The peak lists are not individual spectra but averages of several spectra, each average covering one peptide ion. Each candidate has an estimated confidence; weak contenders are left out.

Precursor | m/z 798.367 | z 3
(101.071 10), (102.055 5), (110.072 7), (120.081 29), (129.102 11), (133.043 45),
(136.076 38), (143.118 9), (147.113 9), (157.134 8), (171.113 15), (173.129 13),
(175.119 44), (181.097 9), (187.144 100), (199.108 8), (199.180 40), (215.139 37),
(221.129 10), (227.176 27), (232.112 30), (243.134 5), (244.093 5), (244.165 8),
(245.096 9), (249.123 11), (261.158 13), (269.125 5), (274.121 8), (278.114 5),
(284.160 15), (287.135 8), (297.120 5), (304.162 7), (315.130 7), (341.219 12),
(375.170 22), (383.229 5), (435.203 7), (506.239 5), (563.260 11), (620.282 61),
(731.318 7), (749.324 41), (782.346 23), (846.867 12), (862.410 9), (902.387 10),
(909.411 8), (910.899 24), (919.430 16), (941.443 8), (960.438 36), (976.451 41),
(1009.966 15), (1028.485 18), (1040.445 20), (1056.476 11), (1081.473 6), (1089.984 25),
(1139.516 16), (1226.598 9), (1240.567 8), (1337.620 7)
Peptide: TLC(+57.02)VVQEGFPTYGGLEGGAMER + a sodium ion in place of a proton (+21.982 Da) (site open)
Est. probability: 99%
From protein: Tryptophanase (tnaA, P0A853) | Taxon: Escherichia coli
Assigned peaks: 175.119 -> y1 +R | 304.162 -> y2 +E | 435.203 -> y3 +M | 506.239 -> y4 +A | 563.260 -> y5 +G | 620.282 -> y6 +G | 749.324 -> y7 +E | 862.410 -> y8 +L | 919.430 -> y9 +G | 976.451 -> y10 +G | 1139.516 -> y11 +Y | 1240.567 -> y12 +T | 1337.620 -> y13 +P | 846.867 -> y16²⁺ +E(+21.98)GF | 910.899 -> y17²⁺ +Q | 960.438 -> y18²⁺ +V | 1009.966 -> y19²⁺ +V | 1089.984 -> y20²⁺ +C(+57.02) | 215.139 -> b2 +TL | 375.170 -> b3 +C(+57.02) | 909.411 -> b8 | 1056.476 -> b9 +F | 287.135 -> y2-NH3 | 731.318 -> y7-H2O | 1081.473 -> y20-NH3²⁺ | 187.144 -> a2 | 1028.485 -> a9 | 143.118 -> int. GL-CO | 171.113 -> int. GL | 181.097 -> int. PT-H2O | 199.108 -> int. PT | 243.134 -> int. LE | 244.093 -> int. EGG | 274.121 -> int. LC(+57.02) | 278.114 -> int. YGG | 315.130 -> int. EGGA | 101.071 -> immonium Q | 102.055 -> immonium E | 120.081 -> immonium F | 133.043 -> immonium C(cam) | 136.076 -> immonium Y

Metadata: Sample: Escherichia coli. Fragmentation technique: HCD.